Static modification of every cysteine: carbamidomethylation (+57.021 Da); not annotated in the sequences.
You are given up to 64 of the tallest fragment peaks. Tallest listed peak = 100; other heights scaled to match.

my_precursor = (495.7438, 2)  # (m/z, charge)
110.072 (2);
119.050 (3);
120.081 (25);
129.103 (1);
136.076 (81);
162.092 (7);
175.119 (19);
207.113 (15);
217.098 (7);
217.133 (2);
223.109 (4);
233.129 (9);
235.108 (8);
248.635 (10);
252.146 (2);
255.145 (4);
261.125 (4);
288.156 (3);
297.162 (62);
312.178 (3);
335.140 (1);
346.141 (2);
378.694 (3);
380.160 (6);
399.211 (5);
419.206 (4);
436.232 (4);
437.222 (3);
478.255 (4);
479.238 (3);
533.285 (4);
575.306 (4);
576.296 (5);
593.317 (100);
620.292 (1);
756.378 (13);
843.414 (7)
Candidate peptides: {"FSYPPSHR": "very high"}
Elemental formula: C46H63N13O12
Precursor mass error: +1.1 ppm
Intensity explained: 92%
Bonds covered: 7 of 7
Taxon: Homo sapiens
Measured neutral mass: 989.473 Da
Residues the ladder does not order: none
What each peak is: 175.119 [y1]; 312.178 [y2]; 399.211 [y3]; 248.635 [y4 2+]; 593.317 [y5]; 297.162 [y5 2+]; 756.378 [y6]; 378.694 [y6 2+]; 843.414 [y7]; 235.108 [b2]; 478.255 [y4-H2O]; 479.238 [y4-NH3]; 575.306 [y5-H2O]; 576.296 [y5-NH3]; 288.156 [y5-H2O 2+]; 217.098 [b2-H2O]; 380.160 [b3-H2O]; 207.113 [a2]; 233.129 [internal YP-CO]; 261.125 [internal YP]; 419.206 [internal PPSH]; 110.072 [H immonium]; 120.081 [F immonium]; 136.076 [Y immonium]

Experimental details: Sampled organism(s): Homo sapiens. Protease used: trypsin. These are HCD spectra.